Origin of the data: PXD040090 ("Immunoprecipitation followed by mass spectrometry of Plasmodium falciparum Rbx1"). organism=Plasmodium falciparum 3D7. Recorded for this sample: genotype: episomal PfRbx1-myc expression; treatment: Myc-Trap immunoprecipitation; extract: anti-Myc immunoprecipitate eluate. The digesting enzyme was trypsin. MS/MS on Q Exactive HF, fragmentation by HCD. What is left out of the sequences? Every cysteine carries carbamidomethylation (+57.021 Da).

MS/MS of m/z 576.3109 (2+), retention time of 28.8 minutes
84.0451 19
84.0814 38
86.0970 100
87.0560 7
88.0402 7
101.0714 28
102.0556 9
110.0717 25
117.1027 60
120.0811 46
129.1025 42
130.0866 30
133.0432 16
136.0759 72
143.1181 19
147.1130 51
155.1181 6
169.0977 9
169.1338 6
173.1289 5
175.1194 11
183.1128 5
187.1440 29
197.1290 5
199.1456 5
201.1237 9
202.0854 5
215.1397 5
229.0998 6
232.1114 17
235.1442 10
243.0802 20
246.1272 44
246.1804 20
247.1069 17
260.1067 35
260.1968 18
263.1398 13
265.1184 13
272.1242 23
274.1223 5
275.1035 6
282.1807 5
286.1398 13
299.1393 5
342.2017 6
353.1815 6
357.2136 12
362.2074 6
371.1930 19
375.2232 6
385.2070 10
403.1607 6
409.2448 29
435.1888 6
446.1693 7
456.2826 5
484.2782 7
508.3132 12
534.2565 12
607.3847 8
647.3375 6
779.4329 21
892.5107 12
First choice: VCLGDVVYVK
Assignment confidence: almost certain, 99%
Mods: only the fixed ones
Bond coverage: 7 of 9
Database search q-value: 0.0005
Protein match: Cell division cycle protein 48 homologue, putative (PF3D7_0619400, C6KT34)
Taxon: Plasmodium falciparum
Precursor neutral mass: 1150.607 Da
Residues the ladder does not order: V1-C2, G4-D5
Peak labels: 84.0814 -> Imm-K-NH3, 86.0970 -> Imm-L/I, 88.0402 -> Imm-D, 129.1025 -> y1-H2O, 130.0866 -> y1-NH3, 133.0432 -> Imm-C(cam), 136.0759 -> Imm-Y, 147.1130 -> y1, 232.1114 -> a2, 246.1804 -> y2, 260.1067 -> b2, 272.1242 -> internal-GDV, 286.1398 -> internal-LGD, 362.2074 -> internal-VVY, 371.1930 -> internal-GDVV, 385.2070 -> internal-LGDV, 409.2448 -> y3, 446.1693 -> internal-CLGD, 508.3132 -> y4, 607.3847 -> y5, 779.4329 -> y7, 892.5107 -> y8